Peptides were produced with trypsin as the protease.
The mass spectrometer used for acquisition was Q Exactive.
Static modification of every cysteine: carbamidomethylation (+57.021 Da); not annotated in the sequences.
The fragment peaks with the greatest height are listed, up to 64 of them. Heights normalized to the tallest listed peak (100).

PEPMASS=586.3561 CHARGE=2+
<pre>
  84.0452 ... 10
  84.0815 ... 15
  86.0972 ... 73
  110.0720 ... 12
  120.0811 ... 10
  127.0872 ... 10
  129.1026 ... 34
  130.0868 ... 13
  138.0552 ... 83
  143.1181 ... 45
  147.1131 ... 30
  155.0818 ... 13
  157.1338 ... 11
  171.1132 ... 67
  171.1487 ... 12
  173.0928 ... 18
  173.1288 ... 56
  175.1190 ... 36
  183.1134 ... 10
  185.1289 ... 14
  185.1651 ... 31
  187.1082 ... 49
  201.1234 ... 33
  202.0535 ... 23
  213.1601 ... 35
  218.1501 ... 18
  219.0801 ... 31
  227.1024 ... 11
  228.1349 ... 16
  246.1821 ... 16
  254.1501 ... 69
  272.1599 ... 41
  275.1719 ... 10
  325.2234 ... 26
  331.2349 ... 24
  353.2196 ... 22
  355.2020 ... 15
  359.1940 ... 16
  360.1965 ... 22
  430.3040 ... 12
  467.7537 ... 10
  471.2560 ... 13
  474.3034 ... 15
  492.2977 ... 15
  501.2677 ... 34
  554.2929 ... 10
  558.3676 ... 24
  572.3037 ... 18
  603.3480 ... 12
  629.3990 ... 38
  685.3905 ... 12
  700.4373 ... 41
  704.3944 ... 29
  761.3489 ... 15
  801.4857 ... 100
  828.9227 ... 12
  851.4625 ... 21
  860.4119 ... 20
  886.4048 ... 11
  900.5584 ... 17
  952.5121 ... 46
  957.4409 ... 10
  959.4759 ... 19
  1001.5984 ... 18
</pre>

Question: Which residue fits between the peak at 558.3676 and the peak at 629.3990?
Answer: Spacing 71.0314 -> alanine (A), residue mass 71.0371.

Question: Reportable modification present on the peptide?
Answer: No.

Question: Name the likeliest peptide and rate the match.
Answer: VATVTAAGAVLAK 99%

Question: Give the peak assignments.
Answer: 84.0815 -> imm(K-NH3); 86.0972 -> imm(L/I); 129.1026 -> y1-H2O; 130.0868 -> y1-NH3; 143.1181 -> a2; 147.1131 -> y1; 155.0818 -> internal AT-H2O; 157.1338 -> internal LA-CO; 171.1132 -> b2; 173.0928 -> internal AT; 185.1289 -> internal LA; 185.1651 -> internal VL-CO; 201.1234 -> y2-NH3; 213.1601 -> internal VL; 218.1501 -> y2; 228.1349 -> internal GAV; 254.1501 -> b3-H2O; 272.1599 -> b3; 331.2349 -> y3; 353.2196 -> b4-H2O; 430.3040 -> y4; 492.2977 -> y11-H2O++; 558.3676 -> y6; 629.3990 -> y7; 700.4373 -> y8; 801.4857 -> y9; 900.5584 -> y10; 1001.5984 -> y11